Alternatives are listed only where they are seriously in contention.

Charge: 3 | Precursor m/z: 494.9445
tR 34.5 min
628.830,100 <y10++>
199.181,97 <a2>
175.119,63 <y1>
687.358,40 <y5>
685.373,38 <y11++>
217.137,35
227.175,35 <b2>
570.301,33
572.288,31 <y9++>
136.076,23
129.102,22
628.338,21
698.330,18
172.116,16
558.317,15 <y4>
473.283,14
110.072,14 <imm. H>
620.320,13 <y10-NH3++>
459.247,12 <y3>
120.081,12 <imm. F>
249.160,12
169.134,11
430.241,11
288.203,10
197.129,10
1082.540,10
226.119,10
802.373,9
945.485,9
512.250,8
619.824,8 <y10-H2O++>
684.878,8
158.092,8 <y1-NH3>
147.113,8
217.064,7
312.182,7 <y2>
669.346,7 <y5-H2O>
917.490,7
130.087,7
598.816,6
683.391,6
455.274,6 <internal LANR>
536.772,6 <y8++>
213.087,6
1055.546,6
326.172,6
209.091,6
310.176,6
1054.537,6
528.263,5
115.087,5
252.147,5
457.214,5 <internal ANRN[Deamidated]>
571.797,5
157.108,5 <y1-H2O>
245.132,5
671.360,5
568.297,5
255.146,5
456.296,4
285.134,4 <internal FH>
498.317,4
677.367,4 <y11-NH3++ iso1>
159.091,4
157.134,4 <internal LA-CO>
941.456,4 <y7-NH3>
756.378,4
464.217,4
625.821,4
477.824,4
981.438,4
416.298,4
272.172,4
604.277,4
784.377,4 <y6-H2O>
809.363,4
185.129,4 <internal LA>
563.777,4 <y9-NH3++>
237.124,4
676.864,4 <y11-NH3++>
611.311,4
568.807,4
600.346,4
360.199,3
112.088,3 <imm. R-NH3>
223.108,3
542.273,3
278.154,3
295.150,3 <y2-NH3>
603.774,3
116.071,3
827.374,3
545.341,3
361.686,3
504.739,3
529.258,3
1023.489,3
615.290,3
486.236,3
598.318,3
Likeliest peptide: ILLANRN[Deamidated]EVFHR
Reliability: 0.98
PTMs: deamidation on N7
Theoretical neutral mass: 1481.8103 Da
Precursor mass error: +0.9 ppm
Intensity explained: 52%
Source protein: Glutaryl-CoA dehydrogenase, mitochondrial (GCDH, Q92947)
Location: 83-94
Neutral mass: 1481.812 Da
Residues whose order the peaks leave open: N5-N7

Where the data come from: The sample was sourced from Homo sapiens. Enzyme used for proteolysis: trypsin. The technique used to fragment the peptides was HCD.